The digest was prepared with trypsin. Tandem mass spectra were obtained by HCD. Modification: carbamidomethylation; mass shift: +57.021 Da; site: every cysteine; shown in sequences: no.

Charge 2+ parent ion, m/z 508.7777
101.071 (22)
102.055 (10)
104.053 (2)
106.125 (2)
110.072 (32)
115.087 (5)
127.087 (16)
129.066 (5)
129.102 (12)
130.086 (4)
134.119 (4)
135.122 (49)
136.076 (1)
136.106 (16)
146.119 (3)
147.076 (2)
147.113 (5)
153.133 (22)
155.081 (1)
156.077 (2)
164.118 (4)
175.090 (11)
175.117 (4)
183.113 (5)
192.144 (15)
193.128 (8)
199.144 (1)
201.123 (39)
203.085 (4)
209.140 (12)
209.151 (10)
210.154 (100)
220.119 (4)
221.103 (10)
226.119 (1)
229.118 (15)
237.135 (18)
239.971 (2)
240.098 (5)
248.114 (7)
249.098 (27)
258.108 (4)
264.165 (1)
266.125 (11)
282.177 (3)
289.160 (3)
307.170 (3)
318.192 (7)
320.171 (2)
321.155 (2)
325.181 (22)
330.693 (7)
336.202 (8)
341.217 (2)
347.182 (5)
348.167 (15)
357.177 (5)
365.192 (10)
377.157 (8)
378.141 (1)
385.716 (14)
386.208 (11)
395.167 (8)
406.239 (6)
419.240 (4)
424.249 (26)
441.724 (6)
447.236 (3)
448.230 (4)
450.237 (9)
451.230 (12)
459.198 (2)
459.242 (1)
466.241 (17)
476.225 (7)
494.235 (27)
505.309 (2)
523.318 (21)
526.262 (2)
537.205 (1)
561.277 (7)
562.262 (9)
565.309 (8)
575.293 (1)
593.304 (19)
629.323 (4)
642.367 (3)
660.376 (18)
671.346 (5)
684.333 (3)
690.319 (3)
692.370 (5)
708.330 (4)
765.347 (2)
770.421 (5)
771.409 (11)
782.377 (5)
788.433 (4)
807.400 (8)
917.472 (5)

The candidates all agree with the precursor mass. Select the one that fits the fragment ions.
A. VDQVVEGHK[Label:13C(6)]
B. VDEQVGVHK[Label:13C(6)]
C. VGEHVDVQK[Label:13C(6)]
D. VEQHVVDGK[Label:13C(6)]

Candidate D, VEQHVVDGK[Label:13C(6)].

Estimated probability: 0.99
Matched peaks:
* 153.133 = y1
* 210.154 = y2
* 325.181 = y3
* 424.249 = y4
* 523.318 = y5
* 660.376 = y6
* 330.693 = y6^2
* 788.433 = y7
* 917.472 = y8
* 459.242 = y8^2
* 229.118 = b2
* 357.177 = b3
* 494.235 = b4
* 593.304 = b5
* 692.370 = b6
* 807.400 = b7
* 135.122 = y1-18
* 136.106 = y1-17
* 192.144 = y2-18
* 193.128 = y2-17
* 307.170 = y3-18
* 406.239 = y4-18
* 505.309 = y5-18
* 642.367 = y6-18
* 770.421 = y7-18
* 771.409 = y7-17
* 385.716 = y7-18^2
* 386.208 = y7-17^2
* 450.237 = y8-18^2
* 476.225 = b4-18
* 575.293 = b5-18
* 201.123 = a2
* 466.241 = a4
* 565.309 = a5
* 199.144 = VV internal
* 209.140 = HV-28 internal
* 237.135 = HV internal
* 240.098 = EQ-18 internal
* 258.108 = EQ internal
* 266.125 = QH internal
* 336.202 = HVV internal
* 365.192 = QHV internal
* 377.157 = EQH-18 internal
* 395.167 = EQH internal
* 451.230 = HVVD internal
* 101.071 = imm Q
* 102.055 = imm E
* 110.072 = imm H